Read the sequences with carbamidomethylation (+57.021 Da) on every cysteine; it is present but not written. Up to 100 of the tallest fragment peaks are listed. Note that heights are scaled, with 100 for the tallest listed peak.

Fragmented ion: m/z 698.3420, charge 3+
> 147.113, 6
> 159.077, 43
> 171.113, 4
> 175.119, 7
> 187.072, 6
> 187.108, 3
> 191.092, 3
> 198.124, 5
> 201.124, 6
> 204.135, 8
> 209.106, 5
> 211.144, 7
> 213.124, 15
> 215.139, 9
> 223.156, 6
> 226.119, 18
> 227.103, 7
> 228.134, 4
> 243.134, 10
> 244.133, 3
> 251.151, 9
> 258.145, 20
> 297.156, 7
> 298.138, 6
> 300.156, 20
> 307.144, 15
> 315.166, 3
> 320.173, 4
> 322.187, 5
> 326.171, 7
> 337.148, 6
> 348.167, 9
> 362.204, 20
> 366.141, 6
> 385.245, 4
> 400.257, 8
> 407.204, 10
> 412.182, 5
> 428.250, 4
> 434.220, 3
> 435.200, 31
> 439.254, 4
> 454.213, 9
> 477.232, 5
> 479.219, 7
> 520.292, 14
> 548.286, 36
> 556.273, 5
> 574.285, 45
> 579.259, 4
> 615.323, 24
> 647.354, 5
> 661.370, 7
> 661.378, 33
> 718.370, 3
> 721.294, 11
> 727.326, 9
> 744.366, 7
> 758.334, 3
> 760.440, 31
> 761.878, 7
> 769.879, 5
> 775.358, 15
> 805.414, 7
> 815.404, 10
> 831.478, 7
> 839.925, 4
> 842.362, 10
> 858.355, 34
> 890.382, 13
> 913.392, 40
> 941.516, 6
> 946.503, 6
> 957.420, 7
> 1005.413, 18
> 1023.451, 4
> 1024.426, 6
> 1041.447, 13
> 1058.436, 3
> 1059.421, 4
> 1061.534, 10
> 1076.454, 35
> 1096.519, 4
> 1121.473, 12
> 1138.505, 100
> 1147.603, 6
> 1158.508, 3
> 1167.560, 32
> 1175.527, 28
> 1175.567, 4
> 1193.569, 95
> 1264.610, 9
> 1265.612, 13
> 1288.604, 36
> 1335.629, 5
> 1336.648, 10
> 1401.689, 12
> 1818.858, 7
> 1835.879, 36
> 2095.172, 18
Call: SAVPEAHILVADDNSPDGTGK
P(correct): 99%
Mods: none
Calculated monoisotopic mass: 2092.0073 Da
Precursor error: -1.5 ppm
Explained intensity: 36%
Bonds covered: 15 of 20
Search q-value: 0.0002
Protein match: Undecaprenyl-phosphate mannosyltransferase (SRIMR7_01155, A0ABY3YS72)
Position in protein: 37-57
Precursor neutral mass: 2092.004 Da
Stretches of unproven order: S1-A2, P4-A6, N14-S15, G18-T19
Marked peaks: y6 = 574.285 | b2 = 159.077 | int PEAHI = 548.286 | y13 = 1288.604 | y18 = 1835.879 | y11 = 1076.454 | int PEAH = 435.200 | y12 = 1175.527 | b3 = 258.145 | y4 = 362.204 | y10 = 1005.413 | y8 = 775.358 | y9 = 890.382 | y14 = 1401.689 | y2 = 204.135 | int VPE = 326.171 | b8 = 805.414 | y18-NH3 = 1818.858 | int PEAHIL = 661.370 | y1 = 147.113 | int PEA = 298.138 | y5 = 477.232 | y6-H2O = 556.273 | int AHI = 322.187 | y15²⁺ = 769.879 | y11-NH3 = 1059.421 | y12-H2O²⁺ = 579.259 | y11-H2O = 1058.436 | y2-NH3 = 187.108 | y8-NH3 = 758.334

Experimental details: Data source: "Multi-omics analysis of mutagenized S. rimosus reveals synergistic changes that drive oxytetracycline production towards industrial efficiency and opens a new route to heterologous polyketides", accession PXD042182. The origin of the sample is Streptomyces rimosus subsp. rimosus. Sample conditions: material: cells. Proteins were digested with trypsin. The mass spectrometer used for acquisition was Q Exactive HF. The peak lists were processed by MaxQuant, which moves fragments of known charge to their 1+ m/z.